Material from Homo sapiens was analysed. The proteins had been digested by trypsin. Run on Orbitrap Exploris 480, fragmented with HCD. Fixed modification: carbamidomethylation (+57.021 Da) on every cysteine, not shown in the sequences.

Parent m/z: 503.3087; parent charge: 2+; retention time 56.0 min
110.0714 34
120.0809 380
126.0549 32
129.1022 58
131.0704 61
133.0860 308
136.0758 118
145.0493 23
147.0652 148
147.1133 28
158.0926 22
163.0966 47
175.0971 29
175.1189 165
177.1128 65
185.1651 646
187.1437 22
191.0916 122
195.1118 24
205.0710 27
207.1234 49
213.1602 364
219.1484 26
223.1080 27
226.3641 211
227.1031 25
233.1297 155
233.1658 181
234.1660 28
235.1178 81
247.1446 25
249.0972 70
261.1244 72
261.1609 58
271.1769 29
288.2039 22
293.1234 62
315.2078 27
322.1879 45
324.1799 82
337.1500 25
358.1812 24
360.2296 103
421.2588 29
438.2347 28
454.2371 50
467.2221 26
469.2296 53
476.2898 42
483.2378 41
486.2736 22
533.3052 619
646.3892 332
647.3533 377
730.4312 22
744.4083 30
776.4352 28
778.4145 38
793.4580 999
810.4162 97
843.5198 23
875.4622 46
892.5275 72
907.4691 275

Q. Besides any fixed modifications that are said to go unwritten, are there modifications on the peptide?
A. No modification to report.

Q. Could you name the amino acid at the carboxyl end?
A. R (arginine).

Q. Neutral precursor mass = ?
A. 1004.603 Da = 2 × (m/z − 1.00728).

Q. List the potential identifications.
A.
#1 LVFLGSTLR (0.99)

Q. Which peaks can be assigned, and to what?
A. 120.0809 = F immonium, 158.0926 = y1-NH3, 175.1189 = y1, 185.1651 = a2, 213.1602 = b2, 219.1484 = int VF-CO, 233.1658 = int FL-CO, 247.1446 = int VF, 261.1609 = int FL, 271.1769 = y2-NH3, 288.2039 = y2, 360.2296 = b3, 533.3052 = y5, 646.3892 = y6, 776.4352 = y7-NH3, 793.4580 = y7, 892.5275 = y8

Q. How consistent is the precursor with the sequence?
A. m/z (calc) = 503.3082; error = +1.0 ppm.

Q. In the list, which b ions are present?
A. b2 and b3.

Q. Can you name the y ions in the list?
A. y1, y2, y5, y6, y7 and y8.

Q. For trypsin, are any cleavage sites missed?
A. No, none.